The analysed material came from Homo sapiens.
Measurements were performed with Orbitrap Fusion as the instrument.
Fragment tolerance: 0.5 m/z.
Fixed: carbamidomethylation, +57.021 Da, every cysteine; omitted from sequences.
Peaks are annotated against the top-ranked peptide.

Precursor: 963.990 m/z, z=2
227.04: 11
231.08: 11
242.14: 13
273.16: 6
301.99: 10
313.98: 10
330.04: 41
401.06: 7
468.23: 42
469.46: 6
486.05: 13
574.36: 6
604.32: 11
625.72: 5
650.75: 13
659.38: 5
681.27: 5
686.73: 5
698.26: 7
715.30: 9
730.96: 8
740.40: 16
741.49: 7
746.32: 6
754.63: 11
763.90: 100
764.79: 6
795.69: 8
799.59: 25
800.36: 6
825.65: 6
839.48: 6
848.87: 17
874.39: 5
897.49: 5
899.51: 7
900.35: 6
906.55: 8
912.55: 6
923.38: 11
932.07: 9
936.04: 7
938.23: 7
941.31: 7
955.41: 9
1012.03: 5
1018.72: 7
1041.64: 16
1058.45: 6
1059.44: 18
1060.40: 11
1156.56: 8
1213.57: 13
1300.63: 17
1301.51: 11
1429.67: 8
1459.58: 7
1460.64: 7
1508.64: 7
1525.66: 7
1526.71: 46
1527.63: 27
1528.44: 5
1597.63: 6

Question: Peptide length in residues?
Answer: Length: 18 residues.

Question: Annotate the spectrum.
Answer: b2 (231.08); y2 (242.14); a3 (301.99); b3 (330.04); b4 (401.06); y4 (468.23); y5 (604.32); y12^2+ (650.75); y13^2+ (715.30); y6 (740.40); y6 isotope (741.49); y14^2+ (763.90); y15^2+ (799.59); y7 (839.48); y16^2+ (848.87); y17-H2O^2+ (897.49); y17^2+ (906.55); y9 (1041.64); y10 (1156.56); y11 (1213.57); y12 (1300.63); y12 isotope (1301.51); y13 (1429.67); b14 (1459.58); b14 isotope (1460.64); y14 (1526.71); y14 isotope (1527.63)

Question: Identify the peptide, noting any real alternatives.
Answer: {"DDVAPESGDTTVK[Label:13C(6)15N(2)]K[Label:13C(6)15N(2)]PESK[Label:13C(6)15N(2)]": "99%"}

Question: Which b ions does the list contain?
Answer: b2, b3, b4 and b14.

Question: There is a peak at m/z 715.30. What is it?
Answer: The peak at m/z 715.30 is assigned to y13^2+, which represents the last 13 residues (ESGDTTVKKPESK), charge 2+.

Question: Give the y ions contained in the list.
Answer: y2, y4, y5, y6, y7, y9, y10, y11, y12, y13, y14, y15, y16 and y17.

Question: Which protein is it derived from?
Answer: Ribosomal L1 domain-containing protein 1 (RSL1D1, O76021), residues 319 to 336.